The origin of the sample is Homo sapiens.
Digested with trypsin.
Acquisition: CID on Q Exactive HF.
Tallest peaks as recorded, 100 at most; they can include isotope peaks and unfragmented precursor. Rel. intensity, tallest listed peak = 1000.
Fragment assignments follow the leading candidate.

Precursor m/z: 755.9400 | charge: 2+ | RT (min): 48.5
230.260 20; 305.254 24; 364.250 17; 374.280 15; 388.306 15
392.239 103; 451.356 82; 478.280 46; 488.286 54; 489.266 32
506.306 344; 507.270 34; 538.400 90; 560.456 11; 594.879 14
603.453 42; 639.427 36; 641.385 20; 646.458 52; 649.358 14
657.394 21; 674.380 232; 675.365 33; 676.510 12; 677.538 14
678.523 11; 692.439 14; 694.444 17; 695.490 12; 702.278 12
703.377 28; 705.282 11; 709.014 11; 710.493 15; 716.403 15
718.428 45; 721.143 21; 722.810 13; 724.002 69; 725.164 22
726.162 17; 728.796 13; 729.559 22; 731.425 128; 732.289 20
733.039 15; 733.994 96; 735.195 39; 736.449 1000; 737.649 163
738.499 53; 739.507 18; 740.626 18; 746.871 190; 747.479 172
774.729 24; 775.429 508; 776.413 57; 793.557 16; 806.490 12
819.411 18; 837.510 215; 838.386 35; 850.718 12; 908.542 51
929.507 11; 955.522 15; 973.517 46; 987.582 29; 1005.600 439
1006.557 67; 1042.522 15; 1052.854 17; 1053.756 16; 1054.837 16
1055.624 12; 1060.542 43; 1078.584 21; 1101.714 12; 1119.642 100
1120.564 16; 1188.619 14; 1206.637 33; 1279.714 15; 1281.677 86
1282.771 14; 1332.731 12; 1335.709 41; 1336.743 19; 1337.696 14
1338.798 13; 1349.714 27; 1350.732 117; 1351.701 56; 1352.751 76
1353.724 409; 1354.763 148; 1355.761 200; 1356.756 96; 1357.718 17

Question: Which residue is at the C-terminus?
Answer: Lysine, i.e. K.

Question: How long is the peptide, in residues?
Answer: It has 9 residues.

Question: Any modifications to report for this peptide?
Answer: Yes, the following: a TMTpro tag on the N-terminus and a TMTpro tag on K9.

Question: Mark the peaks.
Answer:
- y4, 736.449
- y5, 837.510
- y6, 908.542
- y7, 1005.600
- y8, 1119.642
- b1, 392.239
- b2, 506.306
- b4, 674.380
- b5, 775.429
- b7, 973.517
- b8, 1060.542
- y4-H2O, 718.428
- y7-H2O, 987.582
- b2-H2O, 488.286
- b2-NH3, 489.266
- b7-H2O, 955.522
- b8-H2O, 1042.522
- a1, 364.250
- a2, 478.280

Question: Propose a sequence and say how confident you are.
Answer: [TMTpro]-SNPATPTSK[TMTpro]
Conf.: 0.99

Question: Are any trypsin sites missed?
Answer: Count: 0.